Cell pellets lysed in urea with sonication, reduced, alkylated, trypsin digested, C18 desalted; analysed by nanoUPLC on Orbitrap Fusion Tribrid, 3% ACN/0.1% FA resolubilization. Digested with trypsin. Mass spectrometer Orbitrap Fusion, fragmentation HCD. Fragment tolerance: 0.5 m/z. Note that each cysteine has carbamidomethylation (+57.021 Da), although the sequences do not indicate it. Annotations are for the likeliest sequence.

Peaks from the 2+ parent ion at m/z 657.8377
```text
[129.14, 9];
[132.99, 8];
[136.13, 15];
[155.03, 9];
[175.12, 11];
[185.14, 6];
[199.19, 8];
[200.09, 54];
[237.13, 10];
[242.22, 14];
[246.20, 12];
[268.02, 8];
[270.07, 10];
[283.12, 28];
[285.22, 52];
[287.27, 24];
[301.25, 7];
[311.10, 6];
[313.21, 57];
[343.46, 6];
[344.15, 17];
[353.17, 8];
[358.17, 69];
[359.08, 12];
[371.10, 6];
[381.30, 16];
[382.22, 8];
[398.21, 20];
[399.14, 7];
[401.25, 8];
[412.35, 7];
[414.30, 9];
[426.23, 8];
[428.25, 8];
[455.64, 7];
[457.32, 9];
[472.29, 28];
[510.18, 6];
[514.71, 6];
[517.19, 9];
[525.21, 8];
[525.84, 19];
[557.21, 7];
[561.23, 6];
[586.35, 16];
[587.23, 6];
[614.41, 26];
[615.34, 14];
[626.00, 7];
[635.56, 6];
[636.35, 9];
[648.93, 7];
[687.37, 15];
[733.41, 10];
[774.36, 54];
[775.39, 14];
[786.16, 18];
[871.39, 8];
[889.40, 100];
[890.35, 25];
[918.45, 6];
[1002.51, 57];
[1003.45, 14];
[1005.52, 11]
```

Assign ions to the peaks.
y1 (175.12), y2 (246.20), y4 (472.29), y5 (586.35), y6 (687.37), y6++ (344.15), y7 (774.36), y8 (889.40), y9 (1002.51), b2 (129.14), b3 (200.09), b4 (313.21), b5 (426.23), y3-NH3 (358.17), y8-H2O (871.39), a4 (285.22), a5 (398.21), parent-H2O++ (648.93), y3-NH3 13C (359.08), y5 13C (587.23), y7 13C (775.39), y8 13C (890.35), y9 13C (1003.45)

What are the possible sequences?
AGALLDSTNPEAR (confidence 99%)

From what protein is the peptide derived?
Alpha-D-xyloside xylohydrolase (GGR46_000697, A0A7W6NW60, Sphingomonas kyeonggiensis), residues 379 to 391.